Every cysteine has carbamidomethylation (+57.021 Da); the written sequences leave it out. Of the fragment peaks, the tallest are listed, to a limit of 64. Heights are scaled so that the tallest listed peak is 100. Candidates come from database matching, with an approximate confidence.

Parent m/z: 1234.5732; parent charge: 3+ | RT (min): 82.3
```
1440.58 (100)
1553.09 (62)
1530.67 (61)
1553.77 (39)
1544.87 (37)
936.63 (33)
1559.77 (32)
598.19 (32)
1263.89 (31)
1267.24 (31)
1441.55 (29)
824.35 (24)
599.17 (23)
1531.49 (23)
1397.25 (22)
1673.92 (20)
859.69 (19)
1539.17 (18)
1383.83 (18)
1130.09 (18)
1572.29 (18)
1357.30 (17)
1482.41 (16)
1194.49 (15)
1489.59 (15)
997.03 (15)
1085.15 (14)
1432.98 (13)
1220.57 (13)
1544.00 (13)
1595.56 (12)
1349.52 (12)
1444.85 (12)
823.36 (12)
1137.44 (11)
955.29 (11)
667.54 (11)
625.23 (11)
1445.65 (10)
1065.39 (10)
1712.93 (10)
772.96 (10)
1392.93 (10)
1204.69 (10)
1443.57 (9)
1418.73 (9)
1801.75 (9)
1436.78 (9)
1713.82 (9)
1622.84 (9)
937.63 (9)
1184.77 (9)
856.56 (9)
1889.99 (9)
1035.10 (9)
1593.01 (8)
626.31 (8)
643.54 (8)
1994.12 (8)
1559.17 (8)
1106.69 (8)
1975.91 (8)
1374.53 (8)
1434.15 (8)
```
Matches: none found
Observed mass: 3700.698 Da

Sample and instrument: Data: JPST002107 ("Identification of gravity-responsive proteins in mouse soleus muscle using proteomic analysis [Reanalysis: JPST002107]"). Species sampled: Mus musculus. The sample: strain: C57BL/6J; material: soleus muscle; treatment: hypergravity. The peptides result from digestion with trypsin. Recorded on LTQ Orbitrap Elite. Fragment masses are of low resolution, good to about 0.5 m/z.